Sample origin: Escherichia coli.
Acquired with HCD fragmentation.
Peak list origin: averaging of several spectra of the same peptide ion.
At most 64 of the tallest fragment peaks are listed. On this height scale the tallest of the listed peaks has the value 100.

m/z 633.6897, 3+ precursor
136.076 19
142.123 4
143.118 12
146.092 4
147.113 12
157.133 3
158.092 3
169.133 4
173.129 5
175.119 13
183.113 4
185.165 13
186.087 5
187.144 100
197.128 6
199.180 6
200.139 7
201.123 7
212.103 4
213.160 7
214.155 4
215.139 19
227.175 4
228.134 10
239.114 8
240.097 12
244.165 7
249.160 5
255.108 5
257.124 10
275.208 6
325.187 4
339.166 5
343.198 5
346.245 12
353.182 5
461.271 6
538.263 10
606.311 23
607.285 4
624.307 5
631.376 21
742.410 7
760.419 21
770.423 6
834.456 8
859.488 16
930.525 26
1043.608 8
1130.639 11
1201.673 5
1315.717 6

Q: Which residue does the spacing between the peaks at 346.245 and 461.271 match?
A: Taking the difference yields 115.026, in agreement with aspartate (D), residue mass 115.027.

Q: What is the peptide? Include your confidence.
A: TLQQLNASIAVEGLDAKK (very strong, 99%)

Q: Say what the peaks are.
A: a2 at 187.144 | y9 at 930.525 | y6 at 631.376 | y7 at 760.419 | b2 at 215.139 | y8 at 859.488 | y1 at 147.113 | y3 at 346.245 | y11 at 1130.639 | int(QQ) at 257.124 | int(LN) at 228.134 | y16-17^2+ at 834.456 | y10 at 1043.608 | int(AK) at 200.139 | y7-18 at 742.410 | int(SI) at 201.123 | y4 at 461.271 | y15-17^2+ at 770.423 | b2-18 at 197.128 | y2 at 275.208 | y13 at 1315.717 | b3 at 343.198 | y12 at 1201.673 | int(SI-28) at 173.129 | int(NA) at 186.087 | b3-18 at 325.187 | int(SI-18) at 183.113 | int(NA-28) at 158.092